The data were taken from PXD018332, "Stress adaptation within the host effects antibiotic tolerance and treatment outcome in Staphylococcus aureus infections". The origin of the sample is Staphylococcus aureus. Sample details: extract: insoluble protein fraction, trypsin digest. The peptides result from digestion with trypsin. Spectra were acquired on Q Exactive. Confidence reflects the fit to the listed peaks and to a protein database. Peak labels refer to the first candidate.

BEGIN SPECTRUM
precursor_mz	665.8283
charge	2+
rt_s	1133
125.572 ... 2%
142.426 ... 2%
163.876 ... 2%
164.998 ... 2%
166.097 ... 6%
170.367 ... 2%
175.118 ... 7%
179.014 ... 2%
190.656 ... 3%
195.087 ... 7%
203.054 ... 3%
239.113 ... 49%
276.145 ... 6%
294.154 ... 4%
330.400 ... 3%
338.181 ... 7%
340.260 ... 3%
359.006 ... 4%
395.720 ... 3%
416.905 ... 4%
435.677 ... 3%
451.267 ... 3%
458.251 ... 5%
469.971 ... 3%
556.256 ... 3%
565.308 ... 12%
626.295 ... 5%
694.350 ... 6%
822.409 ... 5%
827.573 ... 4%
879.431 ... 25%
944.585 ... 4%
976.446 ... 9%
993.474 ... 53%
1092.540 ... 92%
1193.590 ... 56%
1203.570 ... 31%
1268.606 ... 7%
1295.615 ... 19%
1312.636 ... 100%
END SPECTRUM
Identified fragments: 175.118 = y1; 239.113 = b2; 338.181 = b3; 451.267 = y3; 565.308 = y4; 694.350 = y5; 822.409 = y6; 879.431 = y7; 976.446 = b9-NH3; 993.474 = b9; 1092.540 = y9; 1193.590 = y10
Shortlist:
#1 HTVNGQENLYR 0.99
Calculated mass: 1329.6426 Da
Precursor mass error: -0.4 ppm
Explained intensity: 57%
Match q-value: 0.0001
Order not fixed by the main ion series: none